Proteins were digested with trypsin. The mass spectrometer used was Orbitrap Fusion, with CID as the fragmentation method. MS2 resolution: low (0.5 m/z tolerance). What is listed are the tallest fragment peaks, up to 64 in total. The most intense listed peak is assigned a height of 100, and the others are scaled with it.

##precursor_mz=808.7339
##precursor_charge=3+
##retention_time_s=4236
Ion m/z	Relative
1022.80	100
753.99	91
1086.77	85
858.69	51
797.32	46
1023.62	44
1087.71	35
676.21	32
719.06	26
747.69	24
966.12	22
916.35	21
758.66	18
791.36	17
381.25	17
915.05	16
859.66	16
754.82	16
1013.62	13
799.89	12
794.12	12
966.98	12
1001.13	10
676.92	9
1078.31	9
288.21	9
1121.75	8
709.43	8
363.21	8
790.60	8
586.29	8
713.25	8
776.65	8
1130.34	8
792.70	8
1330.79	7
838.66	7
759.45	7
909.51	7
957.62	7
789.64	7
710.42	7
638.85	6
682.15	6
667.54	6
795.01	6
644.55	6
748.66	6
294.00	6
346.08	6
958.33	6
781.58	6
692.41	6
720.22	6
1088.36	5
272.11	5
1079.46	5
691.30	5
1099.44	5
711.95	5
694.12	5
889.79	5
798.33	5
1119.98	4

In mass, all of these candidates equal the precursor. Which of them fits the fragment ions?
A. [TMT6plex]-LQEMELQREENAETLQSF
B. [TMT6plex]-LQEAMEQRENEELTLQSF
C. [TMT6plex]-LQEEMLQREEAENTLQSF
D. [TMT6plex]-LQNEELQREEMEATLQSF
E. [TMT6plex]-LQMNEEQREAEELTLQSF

The answer is C.

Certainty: 0.99
Fragment matches:
* 363.21 = y3-H2O
* 381.25 = y3
* 691.30 = y6-H2O
* 692.41 = y6-NH3
* 694.12 = b9 2+
* 709.43 = y6
* 758.66 = b10 2+
* 794.12 = b11 2+
* 858.69 = b12 2+
* 909.51 = y8
* 966.12 = b14 2+
* 1013.62 = b15-H2O 2+
* 1022.80 = b15 2+
* 1086.77 = b16 2+
* 1130.34 = b17 2+